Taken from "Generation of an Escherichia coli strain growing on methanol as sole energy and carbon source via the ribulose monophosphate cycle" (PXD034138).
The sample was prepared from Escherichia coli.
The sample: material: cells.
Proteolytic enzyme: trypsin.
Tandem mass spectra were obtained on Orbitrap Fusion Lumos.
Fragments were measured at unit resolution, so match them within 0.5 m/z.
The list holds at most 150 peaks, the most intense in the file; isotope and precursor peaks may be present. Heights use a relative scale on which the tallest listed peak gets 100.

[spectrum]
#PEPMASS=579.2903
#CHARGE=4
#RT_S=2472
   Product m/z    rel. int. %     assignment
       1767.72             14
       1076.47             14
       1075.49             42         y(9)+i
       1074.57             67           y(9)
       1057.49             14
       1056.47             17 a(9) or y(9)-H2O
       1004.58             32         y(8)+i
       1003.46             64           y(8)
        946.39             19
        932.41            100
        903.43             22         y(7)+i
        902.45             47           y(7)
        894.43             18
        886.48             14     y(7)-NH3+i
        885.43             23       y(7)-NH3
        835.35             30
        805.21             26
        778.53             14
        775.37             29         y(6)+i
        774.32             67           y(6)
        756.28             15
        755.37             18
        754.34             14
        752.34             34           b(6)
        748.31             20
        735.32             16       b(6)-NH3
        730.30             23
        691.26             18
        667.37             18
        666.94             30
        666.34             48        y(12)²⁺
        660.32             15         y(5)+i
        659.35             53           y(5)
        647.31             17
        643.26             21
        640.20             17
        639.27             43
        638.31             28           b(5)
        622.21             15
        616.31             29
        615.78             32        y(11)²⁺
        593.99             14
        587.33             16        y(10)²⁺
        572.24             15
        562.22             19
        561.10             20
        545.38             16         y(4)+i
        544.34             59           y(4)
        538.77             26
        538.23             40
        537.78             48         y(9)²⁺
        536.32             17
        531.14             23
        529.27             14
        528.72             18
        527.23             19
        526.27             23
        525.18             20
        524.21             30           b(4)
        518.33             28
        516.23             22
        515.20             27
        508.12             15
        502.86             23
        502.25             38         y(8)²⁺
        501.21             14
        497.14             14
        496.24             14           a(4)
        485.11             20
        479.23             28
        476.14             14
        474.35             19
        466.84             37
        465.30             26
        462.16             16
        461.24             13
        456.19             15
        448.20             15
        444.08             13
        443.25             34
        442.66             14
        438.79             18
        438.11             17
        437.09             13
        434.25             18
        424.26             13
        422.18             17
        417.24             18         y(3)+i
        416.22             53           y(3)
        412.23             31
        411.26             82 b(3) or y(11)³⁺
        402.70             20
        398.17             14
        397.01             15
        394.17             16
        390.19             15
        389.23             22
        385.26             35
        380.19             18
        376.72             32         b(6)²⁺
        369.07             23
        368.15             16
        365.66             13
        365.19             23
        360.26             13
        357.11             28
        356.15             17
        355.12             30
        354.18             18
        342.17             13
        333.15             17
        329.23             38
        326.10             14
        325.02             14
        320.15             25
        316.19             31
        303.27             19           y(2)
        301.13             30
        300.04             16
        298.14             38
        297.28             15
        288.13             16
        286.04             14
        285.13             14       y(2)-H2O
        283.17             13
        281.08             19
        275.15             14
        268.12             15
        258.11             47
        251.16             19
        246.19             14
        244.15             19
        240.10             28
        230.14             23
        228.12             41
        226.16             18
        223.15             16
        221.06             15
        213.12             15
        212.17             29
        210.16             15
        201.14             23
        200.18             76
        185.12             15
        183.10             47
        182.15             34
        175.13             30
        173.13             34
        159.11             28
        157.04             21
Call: IC(+57.02)HLNNC(+57.02)ATGVATQDDKLRK (prob. 0.99)
PTMs: carbamidomethylation on C2 and carbamidomethylation on C7 | Molecular formula: C94H160N32O32S2 | Theoretical neutral mass: 2313.1318 Da | Precursor mass error: +0.1 ppm | Intensity explained: 29% | Cleavages seen: 14 of 19 | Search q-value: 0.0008 | Observed mass: 2313.132 Da | Order not fixed by the main ion series: I1-L4, C7-A8, R19-K20